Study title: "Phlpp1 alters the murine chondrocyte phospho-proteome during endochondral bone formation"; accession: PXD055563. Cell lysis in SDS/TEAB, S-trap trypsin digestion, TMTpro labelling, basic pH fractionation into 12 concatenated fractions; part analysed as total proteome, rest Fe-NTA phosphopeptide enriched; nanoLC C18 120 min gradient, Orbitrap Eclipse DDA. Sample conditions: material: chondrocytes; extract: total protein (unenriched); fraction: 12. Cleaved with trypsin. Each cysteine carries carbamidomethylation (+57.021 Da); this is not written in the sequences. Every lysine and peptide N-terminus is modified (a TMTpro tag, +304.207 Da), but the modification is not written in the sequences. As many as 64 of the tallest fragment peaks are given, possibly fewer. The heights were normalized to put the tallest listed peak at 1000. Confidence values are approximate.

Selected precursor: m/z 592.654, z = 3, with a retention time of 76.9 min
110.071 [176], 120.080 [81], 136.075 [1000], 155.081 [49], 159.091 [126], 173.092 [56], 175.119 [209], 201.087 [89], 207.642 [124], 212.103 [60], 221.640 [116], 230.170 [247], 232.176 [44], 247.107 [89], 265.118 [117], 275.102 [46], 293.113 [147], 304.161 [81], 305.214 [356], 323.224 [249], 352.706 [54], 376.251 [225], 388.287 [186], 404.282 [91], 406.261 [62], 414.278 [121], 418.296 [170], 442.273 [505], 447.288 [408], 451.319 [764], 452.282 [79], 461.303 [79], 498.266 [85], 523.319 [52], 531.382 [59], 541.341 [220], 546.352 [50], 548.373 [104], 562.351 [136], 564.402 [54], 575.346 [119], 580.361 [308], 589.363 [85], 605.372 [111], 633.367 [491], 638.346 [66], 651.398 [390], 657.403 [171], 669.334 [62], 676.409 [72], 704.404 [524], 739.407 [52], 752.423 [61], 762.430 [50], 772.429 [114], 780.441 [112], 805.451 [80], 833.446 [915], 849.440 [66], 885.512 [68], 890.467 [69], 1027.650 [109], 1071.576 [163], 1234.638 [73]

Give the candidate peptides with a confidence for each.
1. AAWAEYEAEK, probability 99%

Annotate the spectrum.
Y immonium (136.075); W immonium (159.091); internal AE-CO (173.092); internal AE (201.087); internal EY-CO (265.118); internal EY-H2O (275.102); internal EY (293.113); whole tag (305.214); b1 (376.251); b2 (447.288); y1 (451.319); y2-H2O (562.351); y2 (580.361); a3 (605.372); b3 (633.367); y3 (651.398); a4 (676.409); b4 (704.404); y4-H2O (762.430); y4 (780.441); a5 (805.451); b5 (833.446)